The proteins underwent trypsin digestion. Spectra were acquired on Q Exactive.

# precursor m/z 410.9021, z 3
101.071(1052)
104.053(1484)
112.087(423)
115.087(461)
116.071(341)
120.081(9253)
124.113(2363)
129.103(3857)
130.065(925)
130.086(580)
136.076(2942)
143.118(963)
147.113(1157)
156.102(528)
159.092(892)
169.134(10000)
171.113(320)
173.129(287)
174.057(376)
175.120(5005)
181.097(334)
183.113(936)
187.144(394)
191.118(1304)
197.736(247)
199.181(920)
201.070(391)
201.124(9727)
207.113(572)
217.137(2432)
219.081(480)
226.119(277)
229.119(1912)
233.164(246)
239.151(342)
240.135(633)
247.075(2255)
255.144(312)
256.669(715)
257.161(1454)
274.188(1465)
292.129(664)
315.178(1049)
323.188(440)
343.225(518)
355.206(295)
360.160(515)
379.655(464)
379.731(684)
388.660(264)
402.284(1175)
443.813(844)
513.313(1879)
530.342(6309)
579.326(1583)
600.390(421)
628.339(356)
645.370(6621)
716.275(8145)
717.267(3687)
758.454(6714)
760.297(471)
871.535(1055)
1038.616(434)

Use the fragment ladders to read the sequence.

A precursor at m/z 410.9021 with charge 3+ means a neutral mass of 1229.684 Da.

y ladder, read from the C-terminal end, beginning with water plus a proton (19.018):
y1 175.120: +156.102 = R
y2 274.188: +99.068 = V
y3 402.284: +128.096 = K
y4 530.342: +128.058 = Q
y5 645.370: +115.028 = D
y6 758.454: +113.084 = L/I
y7 871.535: +113.081 = L/I
The gap from the last y ion to the whole peptide (MH+) is 359.16, which corresponds to a gap, left open

From these steps alone: [359.16]LLDQKVR. L is written for L/I.

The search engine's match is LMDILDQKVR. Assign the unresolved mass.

359.16 = LMD (calculated 359.151)
Peptide mass: 1229.680 Da (calculated).

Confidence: very strong, 98%
What each peak is: 101.071 -> imm Q, 104.053 -> imm M, 112.087 -> imm R-NH3, 175.120 -> y(1), 217.137 -> a(2), 257.161 -> y(2)-NH3, 274.188 -> y(2), 323.188 -> y(5)^2+, 360.160 -> b(3), 379.731 -> y(6)^2+, 402.284 -> y(3), 513.313 -> y(4)-NH3, 530.342 -> y(4), 628.339 -> y(5)-NH3, 645.370 -> y(5), 758.454 -> y(6), 871.535 -> y(7)